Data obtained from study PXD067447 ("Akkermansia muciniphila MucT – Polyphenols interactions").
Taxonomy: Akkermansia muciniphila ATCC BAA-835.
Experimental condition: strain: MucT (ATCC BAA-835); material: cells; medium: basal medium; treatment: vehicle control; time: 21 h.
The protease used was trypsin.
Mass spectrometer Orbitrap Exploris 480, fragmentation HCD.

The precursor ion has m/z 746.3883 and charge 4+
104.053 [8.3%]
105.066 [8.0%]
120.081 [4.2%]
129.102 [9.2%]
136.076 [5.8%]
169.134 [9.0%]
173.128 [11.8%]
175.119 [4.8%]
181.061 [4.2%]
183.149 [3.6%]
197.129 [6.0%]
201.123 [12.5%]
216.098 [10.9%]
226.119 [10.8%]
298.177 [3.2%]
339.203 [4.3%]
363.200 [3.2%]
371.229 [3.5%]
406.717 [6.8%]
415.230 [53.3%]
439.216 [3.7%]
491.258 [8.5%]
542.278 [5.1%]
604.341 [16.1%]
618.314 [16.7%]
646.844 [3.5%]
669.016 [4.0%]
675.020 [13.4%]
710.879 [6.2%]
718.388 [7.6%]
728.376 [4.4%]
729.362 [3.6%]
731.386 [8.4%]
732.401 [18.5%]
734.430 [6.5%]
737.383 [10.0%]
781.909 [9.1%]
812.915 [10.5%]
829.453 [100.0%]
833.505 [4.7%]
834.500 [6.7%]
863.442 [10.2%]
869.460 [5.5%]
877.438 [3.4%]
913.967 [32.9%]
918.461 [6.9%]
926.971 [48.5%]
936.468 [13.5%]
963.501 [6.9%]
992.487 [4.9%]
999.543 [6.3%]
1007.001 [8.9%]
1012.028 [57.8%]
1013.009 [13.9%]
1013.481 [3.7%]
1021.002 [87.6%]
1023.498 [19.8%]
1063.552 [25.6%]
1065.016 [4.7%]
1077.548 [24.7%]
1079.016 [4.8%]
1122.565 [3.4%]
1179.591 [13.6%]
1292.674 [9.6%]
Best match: RALHYEIQRQAEELDMGIPQIQSTR
Probability: 0.90
Modified residues: none | Molecular formula: C127H208N40O41S | Calculated monoisotopic mass: 2981.5141 Da | Mass error: +3.3 ppm | Cleavages seen: 11 of 24 | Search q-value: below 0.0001 | Protein: Aspartyl/glutamyl-tRNA(Asn/Gln) amidotransferase subunit B (gatB, B2UMA7) | Organism: Akkermansia muciniphila | Order not shown by the fragments: R1-E13, S23-T24
Fragment matches: Imm-M 104.053 | Imm-Y 136.076 | y1 175.119 | int. QS 216.098 | int. PQ 226.119 | int. IPQ 339.203 | y3 363.200 | y7-NH3^2 406.717 | y7^2 415.230 | y4 491.258 | b13^3 542.278 | y5 604.341 | b15^3 618.314 | y6 732.401 | b13^2 812.915 | y7 829.453 | b14^2 869.460 | b15-NH3^2 918.461 | b15^2 926.971 | b16^2 992.487 | b17^2 1021.002 | b18^2 1077.548